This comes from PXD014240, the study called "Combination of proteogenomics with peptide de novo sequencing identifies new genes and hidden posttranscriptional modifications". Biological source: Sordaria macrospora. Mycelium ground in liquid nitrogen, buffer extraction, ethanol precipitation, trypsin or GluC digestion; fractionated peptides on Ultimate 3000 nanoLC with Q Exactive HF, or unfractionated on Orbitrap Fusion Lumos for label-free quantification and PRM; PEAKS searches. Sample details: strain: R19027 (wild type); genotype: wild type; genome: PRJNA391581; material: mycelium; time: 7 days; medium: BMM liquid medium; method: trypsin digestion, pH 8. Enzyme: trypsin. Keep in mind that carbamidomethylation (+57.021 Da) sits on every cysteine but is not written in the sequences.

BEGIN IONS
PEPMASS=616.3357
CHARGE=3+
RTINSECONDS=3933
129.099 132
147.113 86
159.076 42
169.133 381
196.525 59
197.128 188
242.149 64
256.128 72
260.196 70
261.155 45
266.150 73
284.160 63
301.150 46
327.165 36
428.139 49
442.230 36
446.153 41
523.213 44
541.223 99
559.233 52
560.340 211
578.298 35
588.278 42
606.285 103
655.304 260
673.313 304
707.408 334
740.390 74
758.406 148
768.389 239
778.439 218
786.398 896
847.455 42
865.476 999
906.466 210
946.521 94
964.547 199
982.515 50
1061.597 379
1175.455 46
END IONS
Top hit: KVN(+0.98)GEGSLPVSAFSNVLK, 90%
PTMs: deamidation on N3; Molecular formula: C82H135N21O27; Theoretical neutral mass: 1845.9836 Da; Intensity explained: 81%; Bond coverage: 9 of 17; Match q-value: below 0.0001; Protein match: Coatomer subunit gamma (SMACR_05435, A0A8S8ZPL8); Measured neutral mass: 1845.985 Da; Stretches of unproven order: K1-S7, S14-V16
Marked peaks: 865.476 is y8, 786.398 is b8, 169.133 is internal PV-28, 1061.597 is y10, 707.408 is y6, 673.313 is b7, 655.304 is b7-18, 768.389 is b8-18, 778.439 is y7, 560.340 is y5, 964.547 is y9, 197.128 is internal PV, 758.406 is a8, 147.113 is y1, 266.150 is internal PVS-18, 256.128 is b5-18^2, 260.196 is y2, 284.160 is internal PVS, 982.515 is b10, 301.150 is internal SNV, 847.455 is y8-18, 159.076 is internal SA, 442.230 is b9^2